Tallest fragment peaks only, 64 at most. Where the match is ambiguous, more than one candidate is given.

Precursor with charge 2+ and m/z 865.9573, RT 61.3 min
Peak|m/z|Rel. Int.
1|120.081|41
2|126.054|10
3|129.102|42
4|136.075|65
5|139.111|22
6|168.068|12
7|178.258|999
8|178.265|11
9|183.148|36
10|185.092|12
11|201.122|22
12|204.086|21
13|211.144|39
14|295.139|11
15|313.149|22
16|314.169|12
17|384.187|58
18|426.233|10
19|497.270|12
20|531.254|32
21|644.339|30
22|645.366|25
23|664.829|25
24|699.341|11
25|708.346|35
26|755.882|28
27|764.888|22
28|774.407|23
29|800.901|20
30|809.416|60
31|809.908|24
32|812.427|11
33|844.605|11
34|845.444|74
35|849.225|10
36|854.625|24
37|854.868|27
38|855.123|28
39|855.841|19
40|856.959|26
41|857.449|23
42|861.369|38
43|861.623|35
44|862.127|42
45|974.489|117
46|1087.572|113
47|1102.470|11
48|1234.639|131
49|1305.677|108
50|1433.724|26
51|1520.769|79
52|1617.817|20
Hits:
* IPSQAFLEAERAQSIA [confident]
Chemical formula: C76H123N21O25
Intensity explained: 43%
Cleavages seen: 11 of 15
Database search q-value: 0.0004
Measured neutral mass: 1729.900 Da
Residues whose order the peaks leave open: R11-S14, I15-A16
Interpreted peaks:
120.081: immonium F
183.148: a2
211.144: b2
295.139: PSQ-H2O internal
313.149: PSQ internal
314.169: LEA internal
384.187: PSQA internal
426.233: b4
497.270: b5
531.254: PSQAF internal
644.339: b6
645.366: y6
755.882: b14-H2O^2
764.888: b14^2
774.407: y7
800.901: y15-NH3^2
809.416: y15^2
812.427: b15-H2O^2
845.444: y8
857.449: p-NH3^2
974.489: y9
1087.572: y10
1234.639: y11
1305.677: y12
1433.724: y13
1520.769: y14
1617.817: y15

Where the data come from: Derived from Homo sapiens. Conditions of this sample: material: brain tumor tissue; clinical group: medulloblastoma; extract: HLA class II immunoprecipitation (Tü39 and L243). These peptides were analyzed without prior protease digestion. MS2 spectra: HCD, acquired on Orbitrap Fusion Lumos.